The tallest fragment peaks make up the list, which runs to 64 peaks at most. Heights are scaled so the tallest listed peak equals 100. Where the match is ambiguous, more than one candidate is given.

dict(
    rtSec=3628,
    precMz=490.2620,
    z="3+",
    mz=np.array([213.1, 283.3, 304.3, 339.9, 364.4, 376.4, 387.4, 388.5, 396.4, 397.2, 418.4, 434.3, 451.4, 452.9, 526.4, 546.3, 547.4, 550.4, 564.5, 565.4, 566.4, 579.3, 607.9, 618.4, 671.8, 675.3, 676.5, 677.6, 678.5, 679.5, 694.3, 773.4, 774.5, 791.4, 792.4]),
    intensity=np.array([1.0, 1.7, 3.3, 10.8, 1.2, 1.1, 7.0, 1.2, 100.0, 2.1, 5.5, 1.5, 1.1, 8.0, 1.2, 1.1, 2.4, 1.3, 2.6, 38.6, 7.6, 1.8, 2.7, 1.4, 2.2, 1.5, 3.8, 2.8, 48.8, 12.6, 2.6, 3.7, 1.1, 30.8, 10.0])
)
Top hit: [iTRAQ8plex]-LFLPDGM[Oxidation]EAR 99%
Calculated monoisotopic mass: 1467.7699 Da | Error: -3.9 ppm | Matched intensity: 89%
Annotation: b3(2+) 339.9, y7-18(2+) 387.4, y7(2+) 396.4, b1 418.4, y8(2+) 452.9, b2-18 547.4, b2 565.4, b2 M+1 566.4, y5 579.3, b3 678.5, b3 M+1 679.5, y6 694.3, y7-18 773.4, y7-18 M+1 774.5, y7 791.4, y7 M+1 792.4

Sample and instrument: Biological source: Rattus rattus. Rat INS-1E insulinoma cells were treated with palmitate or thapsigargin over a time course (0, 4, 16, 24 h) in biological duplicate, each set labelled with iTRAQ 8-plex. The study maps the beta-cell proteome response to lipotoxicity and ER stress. Experimental condition: material: INS-1E insulinoma cells; strain: INS-1E. Enzyme: trypsin. Tandem mass spectra were obtained on LTQ Orbitrap Velos by means of CID fragmentation. MS2 resolution: low (0.5 m/z tolerance).